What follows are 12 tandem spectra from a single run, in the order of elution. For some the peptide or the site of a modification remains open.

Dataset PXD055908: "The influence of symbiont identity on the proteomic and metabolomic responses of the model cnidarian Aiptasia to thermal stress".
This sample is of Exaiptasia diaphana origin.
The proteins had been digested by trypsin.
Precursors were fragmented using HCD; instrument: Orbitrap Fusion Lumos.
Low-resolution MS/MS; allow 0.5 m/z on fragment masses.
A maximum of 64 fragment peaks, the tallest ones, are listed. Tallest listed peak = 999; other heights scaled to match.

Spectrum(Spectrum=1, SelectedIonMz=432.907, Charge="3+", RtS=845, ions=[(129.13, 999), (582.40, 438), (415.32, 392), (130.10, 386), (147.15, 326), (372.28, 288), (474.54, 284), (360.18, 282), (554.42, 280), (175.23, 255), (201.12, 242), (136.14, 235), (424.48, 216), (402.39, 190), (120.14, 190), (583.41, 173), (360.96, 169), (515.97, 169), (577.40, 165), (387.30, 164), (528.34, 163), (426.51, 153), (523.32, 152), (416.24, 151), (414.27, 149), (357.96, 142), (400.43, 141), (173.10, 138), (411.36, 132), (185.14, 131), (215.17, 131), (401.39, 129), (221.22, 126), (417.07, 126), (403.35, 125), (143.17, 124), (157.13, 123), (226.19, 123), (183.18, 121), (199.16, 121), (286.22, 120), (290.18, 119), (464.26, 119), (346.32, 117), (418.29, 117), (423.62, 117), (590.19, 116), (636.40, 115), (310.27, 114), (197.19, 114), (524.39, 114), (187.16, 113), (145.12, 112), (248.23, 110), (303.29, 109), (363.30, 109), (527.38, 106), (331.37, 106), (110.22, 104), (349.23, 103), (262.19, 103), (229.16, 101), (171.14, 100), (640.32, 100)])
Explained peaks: imm H 110.22, a1 or y1-H2O 129.13, y1 147.15, y2 248.23, y3 349.23, y6^2 357.96, b3 372.28, y7^2 414.27, y4 464.26, b8^2 474.54, y5 577.40, b5 582.40, b5+i 583.41
Assignment: RQSPIHIDTTK as its M+1 isotope - firm
Chemical formula: C55H94N18O18
Theoretical neutral mass: 1294.6993 Da
Bonds covered: 8 of 10
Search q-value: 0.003

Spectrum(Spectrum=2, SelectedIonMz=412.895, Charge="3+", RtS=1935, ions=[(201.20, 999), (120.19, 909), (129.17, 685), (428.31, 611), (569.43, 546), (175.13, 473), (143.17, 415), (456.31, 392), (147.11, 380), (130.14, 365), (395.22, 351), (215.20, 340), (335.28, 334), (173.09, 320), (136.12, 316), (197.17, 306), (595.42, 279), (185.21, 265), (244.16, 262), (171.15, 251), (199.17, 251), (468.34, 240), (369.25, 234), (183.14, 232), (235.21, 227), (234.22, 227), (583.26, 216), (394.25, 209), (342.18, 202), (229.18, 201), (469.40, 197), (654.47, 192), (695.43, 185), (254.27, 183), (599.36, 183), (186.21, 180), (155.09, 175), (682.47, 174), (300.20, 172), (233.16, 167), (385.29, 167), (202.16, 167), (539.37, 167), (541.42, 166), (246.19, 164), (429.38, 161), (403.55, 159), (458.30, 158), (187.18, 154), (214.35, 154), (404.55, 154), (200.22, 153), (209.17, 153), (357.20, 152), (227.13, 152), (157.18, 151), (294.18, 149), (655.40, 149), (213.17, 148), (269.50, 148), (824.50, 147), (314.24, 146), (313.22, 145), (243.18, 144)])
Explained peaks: a2 143.17, y1-H2O 157.18, b2 171.15, y1 175.13, b3 300.20, y2 369.25, b7^2 or a4 385.29, b4-H2O 395.22, y3 468.34, y9^2 569.43, y5 695.43, y6 824.50
Assignment: VAELENLVH[+57.0215]R - good
Chemical formula: C53H89N17O17
Theoretical neutral mass: 1235.6622 Da
Bonds covered: 8 of 9
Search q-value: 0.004

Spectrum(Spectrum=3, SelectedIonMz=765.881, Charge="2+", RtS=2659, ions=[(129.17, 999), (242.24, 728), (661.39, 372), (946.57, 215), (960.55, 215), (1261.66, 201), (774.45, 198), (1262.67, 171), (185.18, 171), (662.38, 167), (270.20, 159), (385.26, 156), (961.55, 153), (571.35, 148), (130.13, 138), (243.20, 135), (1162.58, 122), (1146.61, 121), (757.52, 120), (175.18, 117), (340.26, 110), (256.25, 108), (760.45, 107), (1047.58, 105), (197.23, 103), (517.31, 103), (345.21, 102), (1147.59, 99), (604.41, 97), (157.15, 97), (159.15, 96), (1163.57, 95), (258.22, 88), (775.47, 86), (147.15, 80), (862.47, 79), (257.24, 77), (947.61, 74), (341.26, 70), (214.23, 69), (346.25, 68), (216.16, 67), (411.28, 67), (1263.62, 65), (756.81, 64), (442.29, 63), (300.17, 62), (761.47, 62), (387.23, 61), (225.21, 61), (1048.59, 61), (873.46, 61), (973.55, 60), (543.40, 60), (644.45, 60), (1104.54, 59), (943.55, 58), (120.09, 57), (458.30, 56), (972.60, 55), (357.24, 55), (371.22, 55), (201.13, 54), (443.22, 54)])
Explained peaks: a1 129.17, y1 147.15, b1 157.15, imm W 159.15, a2 242.24, y2-NH3 258.22, b2 270.20, y3 346.25, a3 357.24, b3 385.26, y5 517.31, a5 543.40, b5 571.35, y6 604.41, y7-NH3 644.45, y7 661.39, y7+i 662.38, y8 774.45, y8+i 775.47, y9-NH3 943.55, y9 960.55, y9+i 961.55, y11 1146.61, y11+i 1147.59, y12 1261.66, y12+i 1262.67
Assignment: [+57.0215]-VLDGEWLGSGNAQK - good
Chemical formula: C66H103N19O23
Theoretical neutral mass: 1529.7474 Da
Bonds covered: 10 of 13
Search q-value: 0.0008

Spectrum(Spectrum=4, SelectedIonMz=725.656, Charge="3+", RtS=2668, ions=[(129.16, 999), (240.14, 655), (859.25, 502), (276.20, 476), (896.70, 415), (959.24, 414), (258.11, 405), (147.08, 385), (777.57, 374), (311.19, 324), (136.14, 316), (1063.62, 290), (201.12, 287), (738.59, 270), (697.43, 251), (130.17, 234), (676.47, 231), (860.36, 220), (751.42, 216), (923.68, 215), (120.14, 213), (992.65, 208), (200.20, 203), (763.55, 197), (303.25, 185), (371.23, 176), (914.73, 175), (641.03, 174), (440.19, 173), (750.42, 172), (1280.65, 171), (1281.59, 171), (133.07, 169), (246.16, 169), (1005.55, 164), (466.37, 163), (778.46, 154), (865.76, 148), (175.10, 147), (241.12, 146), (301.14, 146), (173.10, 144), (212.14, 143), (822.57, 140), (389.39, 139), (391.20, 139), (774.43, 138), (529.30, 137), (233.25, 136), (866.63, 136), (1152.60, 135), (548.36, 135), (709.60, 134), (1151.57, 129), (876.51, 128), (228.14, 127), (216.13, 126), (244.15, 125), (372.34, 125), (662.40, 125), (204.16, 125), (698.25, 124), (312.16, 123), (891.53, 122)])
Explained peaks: y1-H2O 129.16, imm Y 136.14, y1 147.08, b2-H2O 240.14, b2 258.11, y2 276.20, a3 301.14, b3-H2O or b5^2 311.19, y3 391.20, b4-H2O 440.19, y10^2 641.03, y11^2 697.43, y6 750.42, y12^2 777.57, y13^2 859.25, y14^2 923.68, y15^2 959.24, y9 1151.57, y10 1280.65, y10+i 1281.59
Assignment: EQAEYC[+57.0215]IENMRPYVDEK as its M+1 isotope - firm
Chemical formula: C92H140N24O33S2
Theoretical neutral mass: 2172.9456 Da
Bonds covered: 11 of 16
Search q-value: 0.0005

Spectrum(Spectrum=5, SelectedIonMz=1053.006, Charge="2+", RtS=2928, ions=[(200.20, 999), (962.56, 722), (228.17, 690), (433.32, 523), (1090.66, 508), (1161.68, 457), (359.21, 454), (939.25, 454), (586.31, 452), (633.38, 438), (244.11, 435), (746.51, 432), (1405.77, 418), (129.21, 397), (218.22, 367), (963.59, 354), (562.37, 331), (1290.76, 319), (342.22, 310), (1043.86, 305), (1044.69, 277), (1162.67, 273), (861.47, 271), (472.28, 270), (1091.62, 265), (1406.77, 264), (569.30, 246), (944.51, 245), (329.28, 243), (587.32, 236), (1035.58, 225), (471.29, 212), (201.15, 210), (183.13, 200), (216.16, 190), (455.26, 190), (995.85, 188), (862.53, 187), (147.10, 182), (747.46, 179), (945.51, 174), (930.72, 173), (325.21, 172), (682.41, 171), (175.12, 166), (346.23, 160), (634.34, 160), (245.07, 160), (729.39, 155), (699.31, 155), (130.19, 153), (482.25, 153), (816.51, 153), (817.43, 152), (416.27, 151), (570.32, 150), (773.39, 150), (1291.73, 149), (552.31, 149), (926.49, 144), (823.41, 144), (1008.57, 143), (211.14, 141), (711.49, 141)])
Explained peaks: y1-H2O 129.21, y1 147.10, a2 200.20, b2-NH3 211.14, y2 218.22, b2 228.17, b3-NH3 325.21, y3-NH3 329.28, b3 342.22, y3 346.23, y4-NH3 416.27, y4 433.32, b4 471.29, y5 562.37, b5-NH3 569.30, b5 586.31, y6 633.38, y6+i 634.34, b6-NH3 682.41, b6 699.31, y7-NH3 729.39, y7 746.51, y7+i 747.46, y8 861.47, y8+i 862.53, b8-NH3 926.49, y17^2 939.25, y9-H2O 944.51, y9 962.56, y9+i 963.59, y18^2 995.85, precursor-H2O^2 1043.86, y10 1090.66, y10+i 1091.62, y11 1161.68, y11+i 1162.67, y12 1290.76, y12+i 1291.73, y13 1405.77, y13+i 1406.77
Assignment: NLNEDIDEAKTDLAESQAK as its M+1 isotope - firm
Chemical formula: C86H142N24O37
Theoretical neutral mass: 2102.9968 Da
Bonds covered: 18 of 18
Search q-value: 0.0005

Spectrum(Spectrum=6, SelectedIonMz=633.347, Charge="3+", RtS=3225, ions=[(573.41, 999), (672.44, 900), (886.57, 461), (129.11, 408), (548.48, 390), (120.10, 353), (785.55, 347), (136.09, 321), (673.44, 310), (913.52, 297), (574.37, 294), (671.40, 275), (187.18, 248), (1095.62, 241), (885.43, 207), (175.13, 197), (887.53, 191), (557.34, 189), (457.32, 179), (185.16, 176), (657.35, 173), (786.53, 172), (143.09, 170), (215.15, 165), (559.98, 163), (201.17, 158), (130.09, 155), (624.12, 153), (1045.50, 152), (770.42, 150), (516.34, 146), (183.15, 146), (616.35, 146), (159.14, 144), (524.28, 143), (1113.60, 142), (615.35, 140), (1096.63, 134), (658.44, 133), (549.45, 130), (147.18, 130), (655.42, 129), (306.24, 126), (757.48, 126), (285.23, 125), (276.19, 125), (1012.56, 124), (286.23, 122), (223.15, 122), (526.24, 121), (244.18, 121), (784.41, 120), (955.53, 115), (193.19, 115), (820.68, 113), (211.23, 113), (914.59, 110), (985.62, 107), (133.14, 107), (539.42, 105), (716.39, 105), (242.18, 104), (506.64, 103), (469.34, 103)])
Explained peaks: a1 129.11, y1 175.13, b2 285.23, b7^2 457.32, y4 516.34, b9-H2O^2 548.48, b9^2 557.34, y5 573.41, y5+i 574.37, b5 655.42, y6 672.44, y6+i 673.44, b6 784.41, y7 785.55, y7+i 786.53, y8 886.57, y8+i 887.53, b7 913.52, b7+i 914.59, y9 985.62, b8 1012.56, b9-H2O 1095.62, b9-H2O+i 1096.63, b9 1113.60
Assignment: [+57.0215]-VKQLEEEVTLVGNNLR - tentative / VKQLE[+57.0215]EEVTLVGNNLR - speculative
Localization is not certain.

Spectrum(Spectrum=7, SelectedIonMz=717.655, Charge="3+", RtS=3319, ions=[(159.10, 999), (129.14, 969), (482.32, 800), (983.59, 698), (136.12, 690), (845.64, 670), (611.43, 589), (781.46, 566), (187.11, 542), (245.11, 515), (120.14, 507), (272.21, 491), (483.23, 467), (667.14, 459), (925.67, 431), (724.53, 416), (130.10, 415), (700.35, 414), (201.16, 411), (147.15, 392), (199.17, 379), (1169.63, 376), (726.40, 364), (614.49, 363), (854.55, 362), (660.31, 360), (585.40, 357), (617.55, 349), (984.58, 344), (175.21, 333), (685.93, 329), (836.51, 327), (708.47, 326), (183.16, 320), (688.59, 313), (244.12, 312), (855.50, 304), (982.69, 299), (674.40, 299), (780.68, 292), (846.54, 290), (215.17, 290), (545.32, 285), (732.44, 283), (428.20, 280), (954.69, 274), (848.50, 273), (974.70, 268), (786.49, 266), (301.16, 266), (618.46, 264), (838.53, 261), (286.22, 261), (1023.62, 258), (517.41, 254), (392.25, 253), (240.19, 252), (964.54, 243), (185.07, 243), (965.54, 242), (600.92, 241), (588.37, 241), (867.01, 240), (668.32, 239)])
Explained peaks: imm Y 136.12, imm W 159.10, y1 175.21, b2 187.11, y2 272.21, b3 301.16, y4 482.32, y9^2 585.40, y5 611.43, y14^3 617.55, y10^2 667.14, y11^2 724.53, y6 726.40, y13^2 845.64, y7 854.55, y14^2 925.67, y15^2 982.69, y8 983.59, y8+i 984.58, y9 1169.63
Assignment: DANC[+57.0215]ELDYWEKDEPIPR as its M+1 isotope - firm
Chemical formula: C93H136N24O33S
Theoretical neutral mass: 2148.9422 Da
Bonds covered: 13 of 16
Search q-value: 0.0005

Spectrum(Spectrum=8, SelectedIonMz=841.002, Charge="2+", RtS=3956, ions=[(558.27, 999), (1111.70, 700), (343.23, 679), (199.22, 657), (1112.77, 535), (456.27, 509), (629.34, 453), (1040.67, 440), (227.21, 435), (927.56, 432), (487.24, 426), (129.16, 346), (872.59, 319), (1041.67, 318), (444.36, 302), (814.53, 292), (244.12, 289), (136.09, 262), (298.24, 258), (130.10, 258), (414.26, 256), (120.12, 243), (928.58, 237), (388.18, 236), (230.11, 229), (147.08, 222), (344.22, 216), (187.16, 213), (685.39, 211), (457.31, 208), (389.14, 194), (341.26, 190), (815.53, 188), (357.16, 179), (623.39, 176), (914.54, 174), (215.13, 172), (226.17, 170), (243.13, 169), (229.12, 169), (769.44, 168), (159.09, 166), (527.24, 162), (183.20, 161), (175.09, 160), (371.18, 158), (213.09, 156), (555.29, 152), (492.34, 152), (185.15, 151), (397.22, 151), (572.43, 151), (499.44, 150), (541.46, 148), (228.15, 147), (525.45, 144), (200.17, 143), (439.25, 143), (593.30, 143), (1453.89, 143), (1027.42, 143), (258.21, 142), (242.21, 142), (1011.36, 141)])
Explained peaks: y1-H2O 129.16, y1 147.08, a2 199.22, b2 227.21, b3 341.26, y3 343.23, b4-NH3 439.25, y4 444.36, b4 456.27, b4+i 457.31, y5-NH3 555.29, y5 572.43, b6-NH3 623.39, y6 685.39, y7 814.53, y7+i 815.53, y8 927.56, y8+i 928.58, y9 1040.67, y9+i 1041.67, y10 1111.70, y10+i 1112.77, y13 1453.89
Assignment: LINDIALLELQTPVK as its M+1 isotope - firm
Chemical formula: C77H134N18O23
Theoretical neutral mass: 1678.9869 Da
Bonds covered: 12 of 14
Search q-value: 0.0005

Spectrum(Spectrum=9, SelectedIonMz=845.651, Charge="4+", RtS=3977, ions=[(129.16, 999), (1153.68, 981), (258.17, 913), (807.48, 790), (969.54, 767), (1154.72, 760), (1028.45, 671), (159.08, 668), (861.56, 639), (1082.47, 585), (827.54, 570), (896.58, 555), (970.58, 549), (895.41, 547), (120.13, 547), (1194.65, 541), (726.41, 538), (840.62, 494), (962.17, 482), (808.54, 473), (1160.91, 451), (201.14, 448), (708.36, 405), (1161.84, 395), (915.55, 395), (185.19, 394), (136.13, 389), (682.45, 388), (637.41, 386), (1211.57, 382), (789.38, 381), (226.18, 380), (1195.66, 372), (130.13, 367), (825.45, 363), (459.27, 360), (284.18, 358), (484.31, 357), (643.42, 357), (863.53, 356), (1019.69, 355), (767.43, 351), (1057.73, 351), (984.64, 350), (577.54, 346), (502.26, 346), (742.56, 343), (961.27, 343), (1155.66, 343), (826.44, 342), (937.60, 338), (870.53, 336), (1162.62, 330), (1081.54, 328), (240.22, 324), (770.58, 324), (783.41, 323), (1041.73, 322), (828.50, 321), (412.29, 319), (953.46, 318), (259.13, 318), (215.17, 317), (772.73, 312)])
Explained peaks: imm F 120.13, imm W 159.08, y5 637.41, b7 726.41, b8 825.45, b15^2 827.54, y14^2 863.53, y7 895.41, b9 953.46, y16^2 or b17^2 984.64, y17^2 1028.45, b18^2 1041.73, y9 1081.54, b10 1082.47, b11 1211.57
Assignment: LHSEDGSVQEELSIEKWNTDSVEEFLTEK as its M+1 isotope - good
Chemical formula: C146H224N36O56
Theoretical neutral mass: 3377.5787 Da
Bonds covered: 11 of 28
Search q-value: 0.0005

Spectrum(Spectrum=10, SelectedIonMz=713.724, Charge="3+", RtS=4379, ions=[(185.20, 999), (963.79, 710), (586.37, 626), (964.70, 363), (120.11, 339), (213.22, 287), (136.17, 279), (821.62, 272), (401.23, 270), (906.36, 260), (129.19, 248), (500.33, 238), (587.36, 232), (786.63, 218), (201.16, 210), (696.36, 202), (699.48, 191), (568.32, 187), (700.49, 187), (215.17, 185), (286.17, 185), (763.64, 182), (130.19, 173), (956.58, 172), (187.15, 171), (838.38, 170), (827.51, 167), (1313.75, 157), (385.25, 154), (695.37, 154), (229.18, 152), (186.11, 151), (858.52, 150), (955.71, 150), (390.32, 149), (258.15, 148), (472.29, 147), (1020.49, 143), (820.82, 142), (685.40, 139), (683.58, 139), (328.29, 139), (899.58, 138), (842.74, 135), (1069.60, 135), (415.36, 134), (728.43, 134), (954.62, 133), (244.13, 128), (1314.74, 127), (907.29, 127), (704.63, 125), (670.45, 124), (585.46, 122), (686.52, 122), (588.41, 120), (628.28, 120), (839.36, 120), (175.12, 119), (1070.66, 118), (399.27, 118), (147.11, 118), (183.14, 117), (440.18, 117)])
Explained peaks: y1-H2O 129.19, y1 147.11, a2 185.20, b2 213.22, y2-H2O 258.15, b3 328.29, b4 385.25, y3 390.32, y4-NH3 472.29, y5-H2O 568.32, y15^3 or a6 585.46, y5 586.37, y5+i 587.36, y6 699.48, y13^2 763.64, y7 827.51, y16^2 906.36, y8 956.58, y17^2 963.79, y18^2 1020.49, b10 or y9 1069.60, y11 1313.75, y11+i 1314.74
Assignment: VIDGLDVLDELEKLPVNEK as its M+1 isotope - firm
Chemical formula: C95H160N22O33
Theoretical neutral mass: 2137.1518 Da
Bonds covered: 12 of 18
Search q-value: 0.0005

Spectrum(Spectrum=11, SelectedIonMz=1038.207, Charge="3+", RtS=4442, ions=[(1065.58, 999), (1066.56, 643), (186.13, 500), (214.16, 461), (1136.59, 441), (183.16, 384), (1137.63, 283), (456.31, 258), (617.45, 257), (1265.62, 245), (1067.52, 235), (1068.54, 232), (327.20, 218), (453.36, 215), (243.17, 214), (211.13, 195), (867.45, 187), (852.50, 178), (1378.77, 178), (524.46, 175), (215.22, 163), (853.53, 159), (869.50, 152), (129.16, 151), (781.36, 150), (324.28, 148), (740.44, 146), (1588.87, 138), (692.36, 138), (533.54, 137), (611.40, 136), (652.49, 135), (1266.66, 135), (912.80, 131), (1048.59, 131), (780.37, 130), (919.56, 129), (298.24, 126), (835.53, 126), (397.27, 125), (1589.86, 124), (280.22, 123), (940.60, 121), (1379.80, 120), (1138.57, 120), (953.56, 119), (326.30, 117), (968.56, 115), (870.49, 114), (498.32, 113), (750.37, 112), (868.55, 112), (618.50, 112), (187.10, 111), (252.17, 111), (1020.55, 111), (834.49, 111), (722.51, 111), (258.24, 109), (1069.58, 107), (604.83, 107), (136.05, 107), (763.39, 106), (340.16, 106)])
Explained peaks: y1-H2O 129.16, imm Y 136.05, a2 186.13, b2 214.16, b3 327.20, b4 456.31, y10^2 533.54, y6 617.45, y6+i 618.50, b6 652.49, y7-NH3 763.39, y7 780.37, b8-H2O 834.49, b8-NH3 835.53, b8 852.50, y8 867.45, y8+i 868.55, b9 953.56, y9 968.56, b10-H2O or y10-NH3 1048.59, y10 1065.58, y11 1136.59, y11+i 1137.63, y12 1265.62, y12+i 1266.66, y13 or b13-NH3 1378.77, y15 1588.87, y15+i 1589.86
Assignment: NVIEPVTVTLEEAQPILEAPTSYGADVQK as its M+1 isotope - firm
Chemical formula: C138H223N33O48
Theoretical neutral mass: 3110.6023 Da
Bonds covered: 14 of 28
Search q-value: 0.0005

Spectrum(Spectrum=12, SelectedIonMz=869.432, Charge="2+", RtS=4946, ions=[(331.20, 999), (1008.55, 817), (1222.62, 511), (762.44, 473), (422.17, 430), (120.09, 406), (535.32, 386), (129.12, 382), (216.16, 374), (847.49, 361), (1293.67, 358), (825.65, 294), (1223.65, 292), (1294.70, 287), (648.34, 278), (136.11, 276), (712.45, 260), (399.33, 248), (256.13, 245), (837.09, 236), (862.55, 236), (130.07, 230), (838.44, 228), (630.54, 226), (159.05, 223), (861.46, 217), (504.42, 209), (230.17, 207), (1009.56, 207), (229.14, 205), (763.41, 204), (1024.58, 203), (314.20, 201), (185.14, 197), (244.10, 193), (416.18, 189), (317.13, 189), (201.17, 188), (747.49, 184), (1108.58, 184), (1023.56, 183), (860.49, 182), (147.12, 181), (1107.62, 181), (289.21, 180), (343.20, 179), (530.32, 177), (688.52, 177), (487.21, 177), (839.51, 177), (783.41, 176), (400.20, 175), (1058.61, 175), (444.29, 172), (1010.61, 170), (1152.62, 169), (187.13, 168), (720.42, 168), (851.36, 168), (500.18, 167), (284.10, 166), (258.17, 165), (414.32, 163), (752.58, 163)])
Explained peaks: imm F 120.09, y1-H2O 129.12, y1 147.12, b2 216.16, b3-NH3 314.20, b3 331.20, a4 416.18, y3 422.17, b4 444.29, a5 487.21, y4 535.32, y5 648.34, b7-NH3 712.45, y6 762.44, y6+i 763.41, y7 861.46, y8 1008.55, y8+i 1009.56, y9 1107.62, y10 1222.62, y10+i 1223.65, y11 1293.67, y11+i 1294.70
Assignment: TNDLADVFVNLLC[+57.0215]DK as its M+1 isotope - firm
Chemical formula: C75H121N19O26S
Theoretical neutral mass: 1735.8451 Da
Bonds covered: 12 of 14
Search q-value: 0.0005